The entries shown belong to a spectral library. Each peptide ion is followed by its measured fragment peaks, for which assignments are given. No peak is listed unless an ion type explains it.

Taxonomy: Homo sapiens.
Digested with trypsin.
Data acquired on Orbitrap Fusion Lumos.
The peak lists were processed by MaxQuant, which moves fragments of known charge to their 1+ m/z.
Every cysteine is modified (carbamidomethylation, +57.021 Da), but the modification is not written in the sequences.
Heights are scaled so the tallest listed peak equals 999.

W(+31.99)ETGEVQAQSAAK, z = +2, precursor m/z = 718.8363
(129.102, 120)(y1-H2O) (147.113, 68)(y1) (187.071, 141)(int. GE) (191.081, 22)(a1)
(203.102, 21)(int. ET-CO) (213.086, 40)(int. ET-H2O) (218.149, 86)(y2) (231.097, 65)(int. ET)
(270.108, 25)(int. ETG-H2O) (288.118, 59)(int. ETG) (289.187, 50)(y3) (320.123, 278)(a2)
(330.108, 76)(b2-H2O) (348.118, 239)(b2) (376.218, 262)(y4) (393.211, 28)(y8-NH3 2+)
(449.167, 27)(b3) (504.277, 193)(y5) (575.314, 692)(y6) (635.231, 26)(b5)
(685.363, 81)(y7-H2O) (686.346, 165)(y7-NH3) (703.372, 892)(y7) (802.440, 709)(y8)
(931.485, 117)(y9) (988.503, 660)(y10) (1089.553, 999)(y11) (1200.588, 30)(y12-H2O)
(1218.592, 298)(y12)
Estimated confidence: 90%